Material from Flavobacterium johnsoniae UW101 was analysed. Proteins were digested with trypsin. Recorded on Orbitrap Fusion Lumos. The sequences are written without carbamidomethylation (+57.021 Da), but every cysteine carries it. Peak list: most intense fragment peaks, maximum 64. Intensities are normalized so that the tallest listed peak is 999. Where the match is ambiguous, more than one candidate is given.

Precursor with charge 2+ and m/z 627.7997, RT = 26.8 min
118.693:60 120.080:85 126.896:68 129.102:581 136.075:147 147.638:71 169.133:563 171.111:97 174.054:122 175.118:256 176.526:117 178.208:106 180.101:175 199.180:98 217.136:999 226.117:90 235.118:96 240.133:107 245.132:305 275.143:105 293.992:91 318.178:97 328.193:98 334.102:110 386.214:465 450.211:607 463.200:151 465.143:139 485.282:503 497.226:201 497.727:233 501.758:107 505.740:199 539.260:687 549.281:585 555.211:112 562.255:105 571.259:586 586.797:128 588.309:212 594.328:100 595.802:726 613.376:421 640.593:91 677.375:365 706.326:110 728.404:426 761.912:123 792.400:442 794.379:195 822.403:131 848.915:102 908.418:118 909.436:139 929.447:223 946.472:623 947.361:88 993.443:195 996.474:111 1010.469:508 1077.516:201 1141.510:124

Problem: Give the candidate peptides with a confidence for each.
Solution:
1. IMW[Dioxidation]DKVGM[Oxidation]AR (90%)

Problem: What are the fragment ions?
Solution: 217.136 -> a(2)+, 595.802 -> prec-CH4SO++, 539.260 -> y(9)-CH4SO++, 946.472 -> y(8)-CH4SO+, 450.211 -> y(4)+, 571.259 -> y(9)++, 549.281 -> y(5)+, 1010.469 -> y(8)+, 485.282 -> y(5)-CH4SO+, 386.214 -> y(4)-CH4SO+, 792.400 -> y(7)+, 728.404 -> y(7)-CH4SO+, 613.376 -> y(6)-CH4SO+, 677.375 -> y(6)+, 245.132 -> b(2)+, 175.118 -> y(1)+, 497.727 -> y(8)-NH3++ M+1, 497.226 -> y(8)-NH3++, 1077.516 -> y(9)-CH4SO+, 505.740 -> y(8)++, 993.443 -> y(8)-NH3+, 463.200 -> b(3)+, 465.143 -> internal MW[Dioxidation]D, 1141.510 -> y(9)+, 706.326 -> b(5)+, 275.143 -> y(5)++, 562.255 -> y(9)-H2O++

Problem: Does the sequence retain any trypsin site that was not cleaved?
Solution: The peptide has 1, after K5.

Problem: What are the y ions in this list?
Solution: y1, y4, y5, y6, y7, y8 and y9.

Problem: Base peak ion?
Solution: It is a(2)+ at m/z 217.136: the first 2 residues (IM), charge 1+, minus CO.

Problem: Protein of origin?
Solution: succinate dehydrogenase (Fjoh_0676, A5FM52), residues 537 to 546.